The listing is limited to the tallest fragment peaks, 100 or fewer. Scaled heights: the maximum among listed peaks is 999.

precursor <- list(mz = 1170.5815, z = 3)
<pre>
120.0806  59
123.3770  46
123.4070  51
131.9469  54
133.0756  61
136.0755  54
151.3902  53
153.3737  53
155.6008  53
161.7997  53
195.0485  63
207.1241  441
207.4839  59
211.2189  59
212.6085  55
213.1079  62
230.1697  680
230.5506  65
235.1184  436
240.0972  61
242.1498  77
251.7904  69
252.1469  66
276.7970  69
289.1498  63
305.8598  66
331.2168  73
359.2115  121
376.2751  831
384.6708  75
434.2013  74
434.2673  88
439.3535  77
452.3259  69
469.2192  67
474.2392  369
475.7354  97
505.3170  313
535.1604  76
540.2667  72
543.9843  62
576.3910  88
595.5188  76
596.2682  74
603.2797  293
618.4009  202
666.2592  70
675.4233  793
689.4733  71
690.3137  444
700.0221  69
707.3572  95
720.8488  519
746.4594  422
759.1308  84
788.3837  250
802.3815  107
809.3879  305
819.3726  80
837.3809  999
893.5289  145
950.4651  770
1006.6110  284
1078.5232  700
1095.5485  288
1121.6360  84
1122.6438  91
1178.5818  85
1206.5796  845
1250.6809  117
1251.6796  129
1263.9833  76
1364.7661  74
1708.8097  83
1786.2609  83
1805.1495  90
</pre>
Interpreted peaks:
| m/z | ion |
|---|---|
| 376.2751 | y1+ |
| 505.3170 | y2+ |
| 618.4009 | y3+ |
| 675.4233 | y4+ |
| 746.4594 | y5+ |
| 893.5289 | y6+ |
| 1006.6110 | y7+ |
| 1121.6360 | y8+ |
| 1250.6809 | y9+ |
| 359.2115 | b1+ |
| 474.2392 | b2+ |
| 603.2797 | b3+ |
| 690.3137 | b4+ |
| 837.3809 | b5+ |
| 950.4651 | b6+ |
| 1078.5232 | b7+ |
| 1206.5796 | b8+ |
| 720.8488 | b10++ |
| 802.3815 | b11++ |
| 1095.5485 | y17-NH3++ |
| 819.3726 | b5-H2O+ |
| 331.2168 | a1+ |
| 809.3879 | a5+ |
| 1178.5818 | a8+ |
| 207.1241 | internal PH-CO |
| 235.1184 | internal PH |
| 242.1498 | internal LQ |
| 469.2192 | internal PHYA |
| 120.0806 | imm. F |
| 136.0755 | imm. Y |
| 230.1697 | tag ion |
| 1122.6438 | y8+ iso1 |
| 1251.6796 | y9+ iso1 |
Sequences that fit: {"[TMT6plex]-EDESFLQQPHYASQEQLEDLFAGLEK[TMT6plex]": "good"}
Modified residues: a TMT 6/10/11-plex tag on the N-terminus and a TMT 6/10/11-plex tag on K26
Molecular formula: C151[13C]8H239N35[15N]2O52
Explained intensity: 78%
Cleavages seen: 19 of 25
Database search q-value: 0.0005
Taxon: Drosophila melanogaster
Observed mass: 3508.723 Da
Residues whose order the peaks leave open: P9-H10, A12-L17

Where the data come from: This sample is of Drosophila melanogaster origin. Sample conditions: run type: fraction series; strain: w1118; material: thorax (skeletal muscle), male; mixed conditions: age 1 week and 8 weeks; fraction: 10. Digestion protease: trypsin. The instrument in this experiment was Orbitrap Fusion; ions were fragmented by HCD.